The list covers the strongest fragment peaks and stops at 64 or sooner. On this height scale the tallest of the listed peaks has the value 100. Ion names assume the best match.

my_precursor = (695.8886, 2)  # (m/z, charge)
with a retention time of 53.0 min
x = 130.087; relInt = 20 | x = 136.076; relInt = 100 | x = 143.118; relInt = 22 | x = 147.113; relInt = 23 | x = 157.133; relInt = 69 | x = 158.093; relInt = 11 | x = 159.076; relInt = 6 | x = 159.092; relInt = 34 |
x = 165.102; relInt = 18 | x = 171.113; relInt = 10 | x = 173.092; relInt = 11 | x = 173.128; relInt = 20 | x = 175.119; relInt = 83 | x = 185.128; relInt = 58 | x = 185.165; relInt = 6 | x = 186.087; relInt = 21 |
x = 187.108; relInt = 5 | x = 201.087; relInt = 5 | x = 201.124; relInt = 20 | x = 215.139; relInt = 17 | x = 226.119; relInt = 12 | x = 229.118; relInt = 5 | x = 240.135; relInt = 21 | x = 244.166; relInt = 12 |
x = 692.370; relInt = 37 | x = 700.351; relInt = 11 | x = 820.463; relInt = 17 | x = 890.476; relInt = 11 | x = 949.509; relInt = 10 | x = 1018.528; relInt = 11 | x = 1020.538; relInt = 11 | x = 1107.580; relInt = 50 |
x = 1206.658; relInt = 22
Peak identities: 175.119 = y1 +R | 692.370 = y6 | 820.463 = y7 +K | 949.509 = y8 +E | 1020.538 = y9 +A | 1107.580 = y10 +S | 1206.658 = y11 +V | 185.128 = b2 +AI | 158.093 = y1-NH3 | 157.133 = a2 | 159.076 = SA internal | 173.092 = AE-CO internal | 187.108 = VS internal | 201.087 = AE internal | 201.124 = VQ[Deamidated]-CO internal | 229.118 = VQ[Deamidated] internal
Top candidate: AIVSAEKFVQ[Deamidated]AAR - 90%
PTMs: deamidation on Q10
Calculated mass: 1389.7616 Da
Precursor error: +0.7 ppm
Intensity explained: 53%
Bond coverage: 7 of 12
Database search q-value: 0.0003
Neutral mass: 1389.763 Da
Order not fixed by the main ion series: A1-I2, F8-A12

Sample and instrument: Proteolysis: trypsin. What were the spectra measured on? Q Exactive.